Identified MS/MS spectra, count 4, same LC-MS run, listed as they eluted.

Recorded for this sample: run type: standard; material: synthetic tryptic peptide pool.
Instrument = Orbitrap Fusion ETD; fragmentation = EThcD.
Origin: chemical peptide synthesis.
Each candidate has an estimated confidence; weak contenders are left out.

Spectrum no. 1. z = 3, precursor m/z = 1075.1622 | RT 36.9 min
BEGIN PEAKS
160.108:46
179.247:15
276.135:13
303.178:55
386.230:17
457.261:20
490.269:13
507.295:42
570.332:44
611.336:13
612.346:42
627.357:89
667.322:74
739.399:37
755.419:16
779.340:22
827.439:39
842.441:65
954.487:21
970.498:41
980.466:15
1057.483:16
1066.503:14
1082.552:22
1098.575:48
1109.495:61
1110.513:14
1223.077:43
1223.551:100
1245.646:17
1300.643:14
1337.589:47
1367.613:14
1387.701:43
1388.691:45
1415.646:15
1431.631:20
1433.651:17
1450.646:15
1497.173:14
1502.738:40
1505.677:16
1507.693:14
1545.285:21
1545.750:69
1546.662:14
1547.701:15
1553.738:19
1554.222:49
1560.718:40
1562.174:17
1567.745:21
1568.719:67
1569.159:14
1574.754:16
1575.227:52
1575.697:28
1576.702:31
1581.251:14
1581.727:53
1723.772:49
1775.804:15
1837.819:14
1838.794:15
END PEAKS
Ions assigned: 276.135 -> int(FQ), 303.178 -> y2, 386.230 -> z3, 457.261 -> z4, 490.269 -> b4, 507.295 -> c4, 570.332 -> y5, 611.336 -> z6, 612.346 -> z6+H, 627.357 -> y6, 667.322 -> c5, 739.399 -> z7, 755.419 -> y7, 779.340 -> b6, 827.439 -> z8+H, 842.441 -> y8, 954.487 -> z9, 970.498 -> y9, 980.466 -> c8, 1066.503 -> y20^2+, 1082.552 -> z10, 1098.575 -> y10, 1109.495 -> c9, 1223.077 -> y23^2+, 1223.551 -> c10, 1245.646 -> y11, 1300.643 -> z12, 1337.589 -> c11, 1367.613 -> y25^2+, 1387.701 -> z13, 1388.691 -> z13+H, 1415.646 -> b12-H2O, 1431.631 -> y26^2+, 1433.651 -> b12, 1450.646 -> c12, 1497.173 -> z27^2+, 1502.738 -> z14+H, 1507.693 -> c13, 1723.772 -> c15, 1837.819 -> c16
Peptide matches: {"TIFQC(+57.02)EPSENNLGSENSAFQQSQGPAVQR": "very strong"}
Calculated mass: 3222.4636 Da
Mass error: +0.4 ppm
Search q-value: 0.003
Observed mass: 3222.465 Da

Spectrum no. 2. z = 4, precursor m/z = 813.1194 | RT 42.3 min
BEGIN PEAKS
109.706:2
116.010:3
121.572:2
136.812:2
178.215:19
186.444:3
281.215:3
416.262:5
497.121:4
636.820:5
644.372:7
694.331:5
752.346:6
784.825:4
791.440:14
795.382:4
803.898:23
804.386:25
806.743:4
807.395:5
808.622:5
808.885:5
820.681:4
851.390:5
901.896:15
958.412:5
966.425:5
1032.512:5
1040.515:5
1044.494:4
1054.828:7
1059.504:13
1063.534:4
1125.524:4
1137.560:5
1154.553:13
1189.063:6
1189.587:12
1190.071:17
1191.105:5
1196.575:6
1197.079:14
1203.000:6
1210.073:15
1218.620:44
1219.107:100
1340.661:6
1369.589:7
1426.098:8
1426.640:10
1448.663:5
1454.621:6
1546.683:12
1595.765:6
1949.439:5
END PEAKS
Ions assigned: 416.262 -> y4, 636.820 -> c10^2+, 644.372 -> y6, 694.331 -> c11^2+, 752.346 -> y14-H2O^2+, 791.440 -> y7, 808.622 -> parent-H2O^4+, 901.896 -> c16^2+, 966.425 -> c17^2+, 1189.587 -> y11-NH3, 1203.000 -> c21^2+, 1369.589 -> c24^2+, 1426.098 -> c25^2+, 1448.663 -> z13, 1454.621 -> c26^2+, 1546.683 -> c28^2+
Peptide matches: {"EDIRDNVIHYDDEGGGEEDTQAFDIGALR": "strong"}
Calculated mass: 3248.4494 Da
Mass error: -0.3 ppm
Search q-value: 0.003
Observed mass: 3248.448 Da

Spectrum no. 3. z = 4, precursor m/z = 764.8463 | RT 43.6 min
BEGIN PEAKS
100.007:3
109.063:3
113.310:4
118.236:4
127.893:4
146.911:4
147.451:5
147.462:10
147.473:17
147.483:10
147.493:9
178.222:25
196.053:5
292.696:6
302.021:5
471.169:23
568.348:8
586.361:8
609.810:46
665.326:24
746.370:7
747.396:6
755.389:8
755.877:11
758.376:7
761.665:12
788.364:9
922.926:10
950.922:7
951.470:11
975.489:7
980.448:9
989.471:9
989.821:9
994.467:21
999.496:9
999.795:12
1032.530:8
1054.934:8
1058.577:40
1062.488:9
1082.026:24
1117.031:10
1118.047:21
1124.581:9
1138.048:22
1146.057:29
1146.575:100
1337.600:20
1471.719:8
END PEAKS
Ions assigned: 761.665 -> y19^3+, 788.364 -> y13^2+, 922.926 -> y16^2+, 951.470 -> c8, 980.448 -> y17^2+, 1054.934 -> c18^2+, 1337.600 -> c23^2+
Peptide matches: {"EVVELGFC(+57.02)YDPDGGTWHEFPSPHQPR": "strong"}
Calculated mass: 3055.3559 Da
Mass error: +0.1 ppm
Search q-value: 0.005
Observed mass: 3055.356 Da

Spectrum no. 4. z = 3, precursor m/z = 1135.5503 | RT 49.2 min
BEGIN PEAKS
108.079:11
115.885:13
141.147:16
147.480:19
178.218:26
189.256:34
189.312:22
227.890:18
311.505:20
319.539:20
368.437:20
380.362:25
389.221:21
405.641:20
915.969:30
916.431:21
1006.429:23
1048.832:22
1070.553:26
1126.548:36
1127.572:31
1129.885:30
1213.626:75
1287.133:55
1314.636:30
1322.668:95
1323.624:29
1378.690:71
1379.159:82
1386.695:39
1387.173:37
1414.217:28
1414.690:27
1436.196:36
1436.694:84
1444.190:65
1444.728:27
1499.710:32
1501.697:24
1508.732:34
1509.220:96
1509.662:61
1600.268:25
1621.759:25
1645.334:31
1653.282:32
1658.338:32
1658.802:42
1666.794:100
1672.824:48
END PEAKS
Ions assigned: 389.221 -> b3, 915.969 -> y16^2+, 1127.572 -> z19^2+, 1129.885 -> parent-NH3^3+, 1213.626 -> y21^2+, 1287.133 -> y22^2+, 1314.636 -> z23^2+, 1322.668 -> y23^2+, 1378.690 -> z24^2+, 1386.695 -> y24^2+, 1436.196 -> z25^2+, 1436.694 -> z25^2+ 13C, 1444.190 -> y25^2+, 1499.710 -> y26-H2O^2+, 1508.732 -> y26^2+
Peptide matches: {"FLQEDQAM(+15.99)GVYLYGELMVSEDARQQQLAR": "strong"}
Calculated mass: 3403.6177 Da
Mass error: +3.3 ppm
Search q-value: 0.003
Observed mass: 3403.629 Da